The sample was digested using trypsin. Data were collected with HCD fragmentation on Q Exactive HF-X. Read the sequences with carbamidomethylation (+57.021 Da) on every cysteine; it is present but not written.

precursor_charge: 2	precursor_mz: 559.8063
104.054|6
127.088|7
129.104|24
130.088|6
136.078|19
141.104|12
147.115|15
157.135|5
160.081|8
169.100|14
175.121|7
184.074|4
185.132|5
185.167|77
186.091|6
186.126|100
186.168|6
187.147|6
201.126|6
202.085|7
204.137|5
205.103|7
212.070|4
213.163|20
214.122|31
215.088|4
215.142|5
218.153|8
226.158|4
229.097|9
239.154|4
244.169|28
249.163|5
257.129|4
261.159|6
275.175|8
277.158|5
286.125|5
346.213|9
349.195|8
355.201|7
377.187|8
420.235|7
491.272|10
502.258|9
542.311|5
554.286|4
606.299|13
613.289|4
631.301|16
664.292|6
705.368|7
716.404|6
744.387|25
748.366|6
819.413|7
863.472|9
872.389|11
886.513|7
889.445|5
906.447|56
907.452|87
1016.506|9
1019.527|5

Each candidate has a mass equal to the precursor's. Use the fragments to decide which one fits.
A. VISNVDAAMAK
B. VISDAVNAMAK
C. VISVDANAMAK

(A)

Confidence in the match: secure, 99%
Labelled peaks: y1 147.115, y2 218.153, y3 349.195, y4 420.235, y5 491.272, y6 606.299, y7 705.368, y8 819.413, y9 906.447, y10 1019.527, b2 213.163, y1-H2O 129.104, y1-NH3 130.088, y2-NH3 201.126, a2 185.167, immonium M 104.054
Likely co-fragmented peptide: NVYLEEEPK/2 at m/z 560.79, with b2 214.122, y2 244.169, b3 377.187, y4 502.258, y5 631.301, y6 744.387, b6 748.366, y7 907.452